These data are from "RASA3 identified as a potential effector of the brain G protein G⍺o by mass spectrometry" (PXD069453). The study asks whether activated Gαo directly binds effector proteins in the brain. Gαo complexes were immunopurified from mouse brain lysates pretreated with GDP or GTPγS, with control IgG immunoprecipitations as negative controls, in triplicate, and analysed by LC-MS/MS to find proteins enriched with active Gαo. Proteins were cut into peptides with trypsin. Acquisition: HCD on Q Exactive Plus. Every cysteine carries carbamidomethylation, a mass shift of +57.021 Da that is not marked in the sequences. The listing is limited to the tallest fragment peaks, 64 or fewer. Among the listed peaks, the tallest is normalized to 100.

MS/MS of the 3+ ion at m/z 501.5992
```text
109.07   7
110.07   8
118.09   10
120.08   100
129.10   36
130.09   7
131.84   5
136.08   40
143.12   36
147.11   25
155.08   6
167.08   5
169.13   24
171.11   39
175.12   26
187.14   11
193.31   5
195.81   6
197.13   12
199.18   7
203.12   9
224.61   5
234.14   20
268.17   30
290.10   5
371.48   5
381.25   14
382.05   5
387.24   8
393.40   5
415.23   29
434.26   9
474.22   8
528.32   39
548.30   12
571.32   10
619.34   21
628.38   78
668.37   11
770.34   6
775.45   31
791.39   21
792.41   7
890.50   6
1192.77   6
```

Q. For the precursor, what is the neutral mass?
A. 1501.776 Da, where the mass equals 3 times (m/z − 1.00728).

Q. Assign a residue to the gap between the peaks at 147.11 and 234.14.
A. With a residue mass of 87.03, serine (S) matches the gap of 87.03.

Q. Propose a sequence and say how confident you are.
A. IPVAFPSGDANSLSK (very strong)

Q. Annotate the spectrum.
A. imm(F) = 120.08 | b5 = 528.32 | y1-H2O = 129.10 | internal PVA = 268.17 | internal PVAF = 415.23 | y1 = 147.11 | y6 = 619.34 | y8 = 791.39 | y2 = 234.14 | b4 = 381.25 | y5 = 548.30 | y4 = 434.26 | y1-NH3 = 130.09